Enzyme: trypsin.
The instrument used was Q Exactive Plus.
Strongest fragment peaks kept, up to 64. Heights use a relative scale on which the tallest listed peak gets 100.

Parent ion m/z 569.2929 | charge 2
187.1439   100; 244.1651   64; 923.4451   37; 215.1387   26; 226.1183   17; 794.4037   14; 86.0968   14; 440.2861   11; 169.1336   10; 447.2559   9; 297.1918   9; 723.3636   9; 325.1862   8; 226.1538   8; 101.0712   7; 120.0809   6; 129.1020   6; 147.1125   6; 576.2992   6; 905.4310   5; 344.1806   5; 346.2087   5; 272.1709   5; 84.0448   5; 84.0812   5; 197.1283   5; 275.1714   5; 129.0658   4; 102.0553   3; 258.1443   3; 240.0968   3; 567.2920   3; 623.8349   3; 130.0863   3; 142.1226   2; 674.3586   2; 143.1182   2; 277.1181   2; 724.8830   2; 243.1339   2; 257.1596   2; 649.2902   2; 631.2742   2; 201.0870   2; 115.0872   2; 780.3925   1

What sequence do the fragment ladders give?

Precursor m/z 569.2929, charge 2+, neutral mass 1136.571 Da.

Here is the y series, read from the C-terminus and starting from water plus a proton (19.018):
y1 147.1125: +128.0947 = K
y2 275.1714: +128.0589 = Q
y3 346.2087: +71.0373 = A
y4 447.2559: +101.0472 = T
y5 576.2992: +129.0433 = E
y6 723.3636: +147.0644 = F
y7 794.4037: +71.0401 = A
y8 923.4451: +129.0414 = E
MH+ - last y ion: 214.13 = a gap consistent with L/I + T

b ladder as read from the N-terminus, with a proton (1.007) as the base:
b2 215.1387: +214.1314 = a gap consistent with L/I + T
b3 344.1806: +129.0419 = E

Reading, N- to C-terminus: [gap 214.1314]EAFETAQK (unresolved stretches are given as masses).

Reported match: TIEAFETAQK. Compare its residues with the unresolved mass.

214.1314 Da is TI, whose residues add up to 214.132.
Whole peptide: calculated 1136.571 Da, measured 1136.571.

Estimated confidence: firm, 99%
Peak assignments:
* 84.04 = E-18 immonium
* 84.08 = K-17 immonium
* 86.10 = L/I immonium
* 101.07 = Q immonium
* 102.06 = E immonium
* 120.08 = F immonium
* 129.10 = y1-18
* 130.09 = y1-17
* 147.11 = y1
* 187.14 = a2
* 197.13 = b2-18
* 201.09 = internal EA
* 215.14 = b2
* 243.13 = internal IE
* 257.16 = y2-18
* 258.14 = y2-17
* 275.17 = y2
* 277.12 = internal FE
* 344.18 = b3
* 346.21 = y3
* 447.26 = y4
* 576.30 = y5
* 723.36 = y6
* 794.40 = y7
* 905.43 = y8-18
* 923.45 = y8